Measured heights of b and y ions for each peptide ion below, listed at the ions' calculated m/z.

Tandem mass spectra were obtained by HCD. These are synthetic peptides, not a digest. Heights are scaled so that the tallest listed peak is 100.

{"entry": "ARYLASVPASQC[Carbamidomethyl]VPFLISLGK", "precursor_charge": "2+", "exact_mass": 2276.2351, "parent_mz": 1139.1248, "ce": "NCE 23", "mz": [204.134,317.218,404.250,504.293,517.334,575.330,630.419,761.430,824.419,874.540,880.961,929.520,937.503,981.019,1066.072,1144.611,1403.710,1516.819,1647.831,1873.999,1961.031], "I": [29,22,71,9,31,13,20,100,18,74,20,10,27,20,22,18,94,47,11,39,11], "ion": ["y2","y3","y4","b4","y5","b5","y6","b7","b15 2+","y8","b16 2+","b9","b17 2+","b18 2+","b20 2+","b11","b13","y14","b15","b17","b18"]}

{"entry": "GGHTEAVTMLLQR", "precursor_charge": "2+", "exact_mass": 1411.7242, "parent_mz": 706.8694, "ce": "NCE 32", "mz": [175.119,252.109,303.178,353.157,482.199,553.237,649.848,652.305,761.434,860.502,931.539,1060.582,1161.630], "I": [68,100,20,51,29,27,29,17,66,52,79,94,77], "ion": ["y1","b3","y2","b4","b5","b6","y11 2+","b7","y6","y7","y8","y9","y10"]}

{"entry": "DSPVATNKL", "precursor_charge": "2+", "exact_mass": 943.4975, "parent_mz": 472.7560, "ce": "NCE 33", "mz": [132.102,203.066,260.197,300.119,323.200,371.727,374.240,399.187,407.209,470.225,475.287,546.325,571.272,645.393,742.446,829.478], "I": [5,12,11,3,1,100,8,3,1,1,12,48,1,17,16,1], "ion": ["y1","b2","y2","b3","y6 2+","y7 2+","y3","b4","b8 2+","b5","y4","y5","b6","y6","y7","y8"]}

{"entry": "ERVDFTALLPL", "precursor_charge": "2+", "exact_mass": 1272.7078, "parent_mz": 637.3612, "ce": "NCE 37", "mz": [132.102,229.155,286.151,342.239,410.203,500.246,647.315,748.362,819.400,932.484,1045.568], "I": [1,100,1,2,1,10,2,4,29,46,20], "ion": ["y1","y2","b2","y3","b7 2+","b4","b5","b6","b7","b8","b9"]}

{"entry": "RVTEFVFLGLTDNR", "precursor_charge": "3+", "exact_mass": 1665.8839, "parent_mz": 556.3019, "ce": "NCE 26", "mz": [175.119,289.162,309.664,366.706,394.717,404.189,440.240,468.251,486.267,496.782,505.237,525.293,618.321,632.358,633.336,675.342,732.404,788.426,879.472,935.495,992.556,1049.578], "I": [5,11,3,9,9,11,16,8,7,7,30,7,16,5,28,100,64,20,59,8,4,10], "ion": ["y1","y2","y5 2+","b6 2+","y7 2+","y3","b7 2+","y8 2+","b4","b8 2+","y4","b9 2+","y5","b11 2+","b5","y6","b6","y7","b7","y8","b8","b9"]}

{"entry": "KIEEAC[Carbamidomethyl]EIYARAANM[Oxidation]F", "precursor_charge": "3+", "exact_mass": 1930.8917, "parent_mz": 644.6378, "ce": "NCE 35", "mz": [166.086,242.186,286.158,313.122,363.174,371.229,427.165,430.695,487.237,500.271,571.309,682.337,717.856,725.340,731.339,753.375,796.377,810.396,860.382,883.914,959.440,973.466,1072.524], "I": [95,23,2,21,4,18,6,5,3,19,42,17,12,7,36,32,34,100,69,7,40,21,4], "ion": ["y1","b2","b5 2+","y2","y6 2+","b3","y3","b7 2+","b8 2+","b4","b5","b11 2+","b12 2+","y6","b6","b13 2+","y7","b14 2+","b7","b15 2+","y8","b8","y9"]}